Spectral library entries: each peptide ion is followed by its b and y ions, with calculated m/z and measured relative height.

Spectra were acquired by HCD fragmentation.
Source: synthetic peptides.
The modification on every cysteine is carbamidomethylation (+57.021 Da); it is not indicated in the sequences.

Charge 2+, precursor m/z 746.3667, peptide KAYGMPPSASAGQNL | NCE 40
132.102/0.16 "y1+"
200.139/0.26 "b2+"
246.145/0.30 "y2+"
363.203/0.12 "b3+"
373.189/0.07 "b7++"
420.224/0.06 "b4+"
495.739/0.03 "b10++"
551.265/1.00 "b5+"
648.317/0.16 "b6+"
832.402/0.12 "b8+"
844.416/0.06 "y9+"
903.439/0.14 "b9+"
941.469/0.21 "y10+"
990.471/0.12 "b10+"
1118.530/0.05 "b12+"
1246.589/0.04 "b13+"
1363.631/0.05 "y14+"

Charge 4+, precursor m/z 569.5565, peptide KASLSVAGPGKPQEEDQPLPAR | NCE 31
172.108/0.03 "y3++"
175.119/0.10 "y1+"
200.139/0.01 "b2+"
246.156/0.02 "y2+"
277.176/0.18 "y5++"
287.171/0.02 "b3+"
293.682/0.02 "b6++"
329.200/0.07 "b7++"
341.206/0.01 "y6++"
343.209/0.65 "y3+"
357.711/0.02 "b8++"
398.719/0.01 "y7++"
400.255/0.03 "b4+"
456.293/0.10 "y4+"
487.287/0.14 "b5+"
498.795/0.01 "b11++"
521.271/0.02 "y14+++"
532.274/0.01 "b16+++"
553.346/1.00 "y5+"
586.356/0.36 "b6+"
611.351/0.02 "b13++"
640.318/0.02 "y11++"
657.393/0.12 "b7+"
675.872/0.05 "b14++"
681.404/0.07 "y6+"
704.365/0.01 "y12++"
714.414/0.12 "b8+"
732.876/0.02 "y13++"
740.394/0.07 "b15++"
781.402/0.10 "y14++"
796.431/0.03 "y7+"
797.907/0.17 "b16++"
809.913/0.08 "y15++"
845.431/0.05 "y16++"
861.936/0.14 "b17++"
868.489/0.02 "b10+"
925.474/0.01 "y8+"
996.584/0.03 "b11+"
1054.516/0.01 "y9+"
1182.575/0.01 "y10+"
1279.628/0.08 "y11+"

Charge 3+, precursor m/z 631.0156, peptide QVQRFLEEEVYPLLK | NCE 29
147.113/0.23 "y1+"
187.144/0.06 "y3++"
228.134/0.11 "b2+"
235.670/0.02 "y4++"
256.651/0.01 "b4++"
260.197/0.25 "y2+"
317.202/0.04 "y5++"
330.185/0.07 "b5++"
356.193/0.01 "b3+"
366.736/0.03 "y6++"
373.281/0.05 "y3+"
386.727/0.02 "b6++"
451.248/0.07 "b7++"
470.334/1.00 "y4+"
512.294/0.04 "b4+"
515.769/0.06 "b8++"
580.291/0.15 "b9++"
629.825/0.05 "b10++"
633.397/0.83 "y5+"
659.362/0.09 "b5+"
732.465/0.57 "y6+"
768.427/0.10 "y12++"
772.446/0.15 "b6+"
832.456/0.66 "y13++"
861.508/0.44 "y7+"
872.967/0.01 "b14++"
881.991/0.16 "y14++"
901.489/0.17 "b7+"
990.551/0.44 "y8+"
1030.532/0.06 "b8+"
1119.593/0.27 "y9+"
1159.574/0.10 "b9+"

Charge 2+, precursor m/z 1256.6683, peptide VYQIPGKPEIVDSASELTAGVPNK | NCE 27
261.156/0.03 "y2+"
263.139/0.04 "b2+"
358.208/1.00 "y3+"
391.198/0.77 "b3+"
457.277/0.03 "y4+"
504.282/0.24 "b4+"
514.298/0.13 "y5+"
585.336/0.06 "y6+"
686.383/0.07 "y7+"
786.451/0.05 "b7+"
799.467/0.04 "y8+"
964.504/0.03 "b18++"
1005.031/0.94 "y20++"
1015.542/0.04 "y10+"
1028.533/0.05 "b20++"
1061.573/0.11 "y21++"
1078.068/0.04 "b21++"
1125.602/0.06 "y22++"
1126.594/0.03 "b22++"
1173.611/0.15 "y12+"
1207.134/0.04 "y23++"
1288.638/0.07 "y13+"
1339.726/0.11 "b12+"
1387.706/0.08 "y14+"
1497.795/0.03 "b14+"
1500.790/0.03 "y15+"
1713.869/0.03 "b16+"
1726.886/0.42 "y17+"
1826.953/0.03 "b17+"
1912.002/0.04 "y19+"
1999.038/0.03 "b19+"

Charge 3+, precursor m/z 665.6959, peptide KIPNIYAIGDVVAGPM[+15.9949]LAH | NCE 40
156.077/1.00 "y1+"
227.114/0.54 "y2+"
242.186/0.14 "b2+"
292.647/0.45 "y5++"
321.157/0.32 "y6++"
340.198/0.33 "y3+"
356.676/0.10 "y7++"
365.218/0.23 "b6++"
400.737/0.15 "b7++"
406.210/0.02 "y8++"
453.282/0.09 "b4+"
457.279/0.04 "b8++"
485.790/0.02 "b9++"
487.233/0.23 "y4+"
566.366/0.35 "b5+"
584.286/0.40 "y5+"
641.308/0.72 "y6+"
712.345/0.67 "y7+"
729.429/0.19 "b6+"
800.466/0.64 "b7+"
811.413/0.22 "y8+"
910.482/0.02 "y9+"
913.551/0.17 "b8+"
970.572/0.04 "b9+"
1082.530/0.02 "y11+"
1085.599/0.81 "b10+"
1184.667/0.20 "b11+"

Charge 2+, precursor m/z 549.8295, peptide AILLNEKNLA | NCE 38
185.128/1.00 "b2+"
203.139/0.06 "y2+"
298.213/0.34 "b3+"
317.182/0.02 "y3+"
411.297/0.02 "b4+"
445.277/0.18 "y4+"
525.340/0.01 "b5+"
574.320/0.07 "y5+"
688.362/0.15 "y6+"
782.477/0.02 "b7+"
801.446/0.09 "y7+"
896.520/0.12 "b8+"
914.531/0.06 "y8+"

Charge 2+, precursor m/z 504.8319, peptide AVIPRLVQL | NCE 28
132.102/0.08 "y1+"
171.113/0.53 "b2+"
260.160/0.05 "y2+"
284.197/0.13 "b3+"
325.721/0.01 "b6++"
359.229/0.01 "y3+"
363.237/0.07 "y6++"
375.255/0.01 "b7++"
381.250/0.01 "b4+"
419.779/0.10 "y7++"
439.285/0.01 "b8++"
472.313/0.01 "y4+"
537.351/0.01 "b5+"
628.414/0.02 "y5+"
650.435/0.02 "b6+"
725.467/1.00 "y6+"
749.503/0.12 "b7+"
838.551/0.23 "y7+"
877.562/0.07 "b8+"
937.619/0.01 "y8+"

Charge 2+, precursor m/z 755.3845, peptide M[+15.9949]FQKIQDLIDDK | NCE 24
147.113/0.24 "y1+"
262.140/1.00 "y2+"
295.111/0.17 "b2+"
377.167/0.69 "y3+"
423.170/0.29 "b3+"
490.251/0.23 "y4+"
510.763/0.06 "b8++"
551.265/0.12 "b4+"
603.335/0.72 "y5+"
608.333/0.18 "y10++"
664.349/0.35 "b5+"
681.867/0.06 "y11++"
682.332/0.06 "b11++"
718.362/0.20 "y6+"
792.407/0.17 "b6+"
846.420/0.37 "y7+"
907.434/0.62 "b7+"
959.504/0.56 "y8+"
1020.518/0.23 "b8+"
1087.599/0.36 "y9+"
1133.602/0.40 "b9+"
1215.658/0.15 "y10+"
1248.629/0.71 "b10+"
1363.656/0.22 "b11+"

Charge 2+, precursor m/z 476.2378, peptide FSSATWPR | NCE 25
175.119/0.03 "y1+"
235.108/0.38 "b2+"
272.172/0.15 "y2+"
280.153/0.02 "y4++"
315.672/0.01 "y5++"
322.140/0.03 "b3+"
359.188/0.02 "y6++"
393.177/0.01 "b4+"
402.704/0.01 "y7++"
458.251/0.16 "y3+"
494.225/0.02 "b5+"
559.299/0.34 "y4+"
630.336/0.21 "y5+"
680.304/0.01 "b6+"
717.368/1.00 "y6+"
804.400/0.42 "y7+"

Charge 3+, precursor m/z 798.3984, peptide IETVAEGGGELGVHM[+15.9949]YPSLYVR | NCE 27
175.119/0.07 "y1+"
243.134/0.42 "b2+"
344.182/0.28 "b3+"
443.250/0.04 "b4+"
514.287/0.06 "b5+"
591.292/0.05 "y9++"
669.337/0.10 "y11++"
725.879/0.07 "y12++"
734.420/0.12 "y6+"
818.911/0.08 "y14++"
847.422/0.15 "y15++"
875.933/0.69 "y16++"
897.483/0.06 "y7+"
940.454/0.46 "y17++"
975.973/1.00 "y18++"
1025.507/0.26 "y19++"
1044.518/0.15 "y8+"
1076.031/0.41 "y20++"
1140.552/0.09 "y21++"
1181.577/0.09 "y9+"
1337.667/0.05 "y11+"

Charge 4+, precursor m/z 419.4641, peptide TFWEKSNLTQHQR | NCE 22
175.119/0.01 "y1+"
249.123/0.09 "b2+"
335.175/0.01 "y5++"
414.218/0.07 "y10+++"
440.236/0.04 "y3+"
476.244/1.00 "y11+++"
492.254/0.05 "y8++"
525.267/0.24 "y12+++"
556.302/0.07 "y9++"
568.295/0.04 "y4+"
620.823/0.08 "y10++"
669.343/0.01 "y5+"

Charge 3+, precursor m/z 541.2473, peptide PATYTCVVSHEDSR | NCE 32
169.097/0.72 "b2+"
175.119/0.58 "y1+"
262.151/0.87 "y2+"
270.145/0.34 "b3+"
322.143/0.22 "y5++"
365.659/0.18 "y6++"
377.178/0.17 "y3+"
415.194/0.31 "y7++"
506.221/0.21 "y4+"
544.743/0.24 "y9++"
595.267/0.41 "y10++"
643.279/0.39 "y5+"
676.799/0.25 "y11++"
727.322/0.77 "y12++"
730.311/1.00 "y6+"
762.841/0.54 "y13++"
793.355/0.14 "b7+"
829.380/0.77 "y7+"
928.448/0.36 "y8+"
1088.479/0.29 "y9+"
1189.527/0.19 "y10+"

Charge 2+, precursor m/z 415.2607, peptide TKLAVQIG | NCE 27
189.123/0.57 "y2+"
230.150/0.14 "b2+"
257.173/0.04 "b5++"
317.182/0.08 "y3+"
321.203/0.42 "b6++"
343.234/0.06 "b3+"
377.745/0.02 "b7++"
414.271/0.20 "b4+"
416.250/0.02 "y4+"
513.340/0.44 "b5+"
600.372/0.01 "y6+"
641.398/1.00 "b6+"
728.466/0.02 "y7+"
754.482/0.01 "b7+"